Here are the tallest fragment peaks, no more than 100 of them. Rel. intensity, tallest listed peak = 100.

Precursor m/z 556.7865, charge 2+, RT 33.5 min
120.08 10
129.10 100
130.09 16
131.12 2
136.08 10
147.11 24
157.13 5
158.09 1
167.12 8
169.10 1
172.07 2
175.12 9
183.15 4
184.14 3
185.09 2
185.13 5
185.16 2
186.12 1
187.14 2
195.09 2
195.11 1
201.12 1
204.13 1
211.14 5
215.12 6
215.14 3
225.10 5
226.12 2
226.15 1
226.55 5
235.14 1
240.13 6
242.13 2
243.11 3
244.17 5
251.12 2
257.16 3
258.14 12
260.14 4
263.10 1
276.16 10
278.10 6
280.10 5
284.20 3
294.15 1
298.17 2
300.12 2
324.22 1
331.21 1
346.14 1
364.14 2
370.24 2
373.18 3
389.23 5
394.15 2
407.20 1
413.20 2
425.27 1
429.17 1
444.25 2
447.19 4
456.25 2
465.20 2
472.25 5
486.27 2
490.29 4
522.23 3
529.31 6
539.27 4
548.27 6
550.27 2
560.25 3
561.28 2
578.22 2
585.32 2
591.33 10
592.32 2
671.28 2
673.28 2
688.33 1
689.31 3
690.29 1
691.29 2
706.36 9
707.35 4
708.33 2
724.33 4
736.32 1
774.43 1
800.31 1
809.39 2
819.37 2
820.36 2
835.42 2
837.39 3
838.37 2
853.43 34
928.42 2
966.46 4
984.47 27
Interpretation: KMFDTTLEK [0.99]
PTMs: none; Molecular formula: C49H81N11O16S; Error: +0.1 ppm; Intensity explained: 57%; Cleavages seen: 8 of 8; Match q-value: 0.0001; Source protein: Arginine--tRNA ligase (argS, H9UA12); Order taken from the database: none
Ions assigned: 129.10 is y1-H2O; 853.43 is y7; 984.47 is y8; 147.11 is y1; 130.09 is y1-NH3; 258.14 is y2-H2O; 120.08 is Imm-F; 591.33 is y5; 276.16 is y2; 706.36 is y6; 548.27 is prec-NH3(2+); 389.23 is y3; 966.46 is b8; 490.29 is y4; 260.14 is b2; 724.33 is b6; 522.23 is b4; 465.20 is int FDTT; 835.42 is y7-H2O; 242.13 is b2-H2O; 407.20 is b3

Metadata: The biological source of the sample is Fervidobacterium pennivorans DSM 9078. Conditions of this sample: strain: DSM 9078; genome: CP003260. Proteins were digested with trypsin. Spectra from Orbitrap Exploris 480.